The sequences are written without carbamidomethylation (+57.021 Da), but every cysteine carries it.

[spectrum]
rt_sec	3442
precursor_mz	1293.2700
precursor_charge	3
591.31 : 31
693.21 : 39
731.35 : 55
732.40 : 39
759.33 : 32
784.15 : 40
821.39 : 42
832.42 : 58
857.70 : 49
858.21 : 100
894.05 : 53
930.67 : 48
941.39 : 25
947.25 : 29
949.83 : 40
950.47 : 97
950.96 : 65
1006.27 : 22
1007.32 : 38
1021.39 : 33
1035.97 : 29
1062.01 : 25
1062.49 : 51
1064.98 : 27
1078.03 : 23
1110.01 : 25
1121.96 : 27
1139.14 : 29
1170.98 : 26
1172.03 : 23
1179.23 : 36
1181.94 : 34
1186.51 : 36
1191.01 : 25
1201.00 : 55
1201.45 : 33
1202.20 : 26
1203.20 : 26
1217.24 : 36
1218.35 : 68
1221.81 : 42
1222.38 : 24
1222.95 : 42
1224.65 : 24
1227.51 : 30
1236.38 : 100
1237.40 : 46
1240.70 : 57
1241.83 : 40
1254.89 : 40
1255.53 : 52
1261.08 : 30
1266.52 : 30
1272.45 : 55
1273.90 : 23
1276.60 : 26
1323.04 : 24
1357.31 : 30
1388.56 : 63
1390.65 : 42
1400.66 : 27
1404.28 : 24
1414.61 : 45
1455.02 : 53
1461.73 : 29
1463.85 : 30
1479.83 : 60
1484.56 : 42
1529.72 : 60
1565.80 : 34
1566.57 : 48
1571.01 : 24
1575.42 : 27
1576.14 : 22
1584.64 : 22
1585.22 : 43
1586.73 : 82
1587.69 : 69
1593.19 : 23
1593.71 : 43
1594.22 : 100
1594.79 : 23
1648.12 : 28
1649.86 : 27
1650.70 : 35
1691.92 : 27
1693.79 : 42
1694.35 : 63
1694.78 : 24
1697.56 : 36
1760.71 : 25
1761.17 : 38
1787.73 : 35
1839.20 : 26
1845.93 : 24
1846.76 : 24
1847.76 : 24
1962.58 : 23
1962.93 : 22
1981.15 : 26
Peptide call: TLMM[Oxidation]SLQDDDQNAGTTQIIAKPTPNDDDTPFQPSR (uncertain, 55%) or TLM[Oxidation]MSLQDDDQNAGTTQIIAKPTPNDDDTPFQPSR (uncertain, 45%)
These differ only in where the modification sits.
Neutral mass: 3876.788 Da
Annotation (first sequence):
731.35 → y6
821.39 → b7
832.42 → y7
949.83 → y17^2
1062.49 → y9
1266.52 → a11
1276.60 → b11-18
1388.56 → y12
1414.61 → y26^2
1586.73 → y14
1587.69 → y14 M+1
1593.71 → y29^2
1649.86 → y30^2
1693.79 → y31^2
1760.71 → b32^2

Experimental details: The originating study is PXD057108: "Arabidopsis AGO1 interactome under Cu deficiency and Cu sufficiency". Sample species: Arabidopsis thaliana. Proteolysis: trypsin. The instrument in this experiment was Orbitrap Fusion; ions were fragmented by CID. Low-resolution MS/MS; allow 0.5 m/z on fragment masses.